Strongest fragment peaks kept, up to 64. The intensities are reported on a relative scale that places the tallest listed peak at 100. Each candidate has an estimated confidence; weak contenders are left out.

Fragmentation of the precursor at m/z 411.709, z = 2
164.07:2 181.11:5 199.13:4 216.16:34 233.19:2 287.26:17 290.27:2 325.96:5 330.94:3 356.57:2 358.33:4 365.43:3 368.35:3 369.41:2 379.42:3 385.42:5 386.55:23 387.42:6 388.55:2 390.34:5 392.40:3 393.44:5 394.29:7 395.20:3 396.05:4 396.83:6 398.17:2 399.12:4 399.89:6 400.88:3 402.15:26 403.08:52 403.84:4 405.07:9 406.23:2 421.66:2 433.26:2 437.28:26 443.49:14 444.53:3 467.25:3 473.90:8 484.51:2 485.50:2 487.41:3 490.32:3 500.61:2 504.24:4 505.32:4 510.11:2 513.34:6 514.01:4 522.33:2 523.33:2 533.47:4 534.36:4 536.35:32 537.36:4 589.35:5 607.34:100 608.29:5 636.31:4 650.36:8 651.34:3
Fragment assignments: 290.27: y(2)+ | 437.28: y(3)+ | 536.35: y(4)+ | 607.34: y(5)+ | 216.16: b(2)+ | 287.26: b(3)+ | 589.35: y(5)-H2O+ | 199.13: b(2)-NH3+ | 403.08: parent-H2O++ | 537.36: y(4)+ 13C | 608.29: y(5)+ 13C
Possible identities:
- SQAVFDR	99%
PTMs: none | Calculated mass: 821.4032 Da | Share of listed intensity explained: 53% | Bond coverage: 4 of 6 | Observed mass: 821.403 Da | Order taken from the database: S1-Q2, D6-R7

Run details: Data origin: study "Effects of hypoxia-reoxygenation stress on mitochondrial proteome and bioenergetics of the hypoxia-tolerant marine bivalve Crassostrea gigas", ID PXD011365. Taxon: Magallana gigas. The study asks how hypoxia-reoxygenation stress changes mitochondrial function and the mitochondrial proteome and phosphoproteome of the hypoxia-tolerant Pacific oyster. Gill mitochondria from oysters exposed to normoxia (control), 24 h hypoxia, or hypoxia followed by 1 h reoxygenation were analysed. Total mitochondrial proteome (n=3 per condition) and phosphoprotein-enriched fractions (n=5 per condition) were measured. Gill mitochondria isolated; total proteins separated by 1D PAGE and in-gel trypsin digested (LTQ Orbitrap Classic), or phosphoproteins enriched with Pro-Q Diamond, short 1D PAGE cleanup, in-gel digestion, StageTips; C18 nanoLC, data-dependent CID MS/MS on LTQ Orbitrap Velos. Recorded for this sample: material: gill mitochondria; extract: phosphoprotein-enriched mitochondrial proteins. Enzyme: trypsin. Fragment tolerance: 0.5 m/z.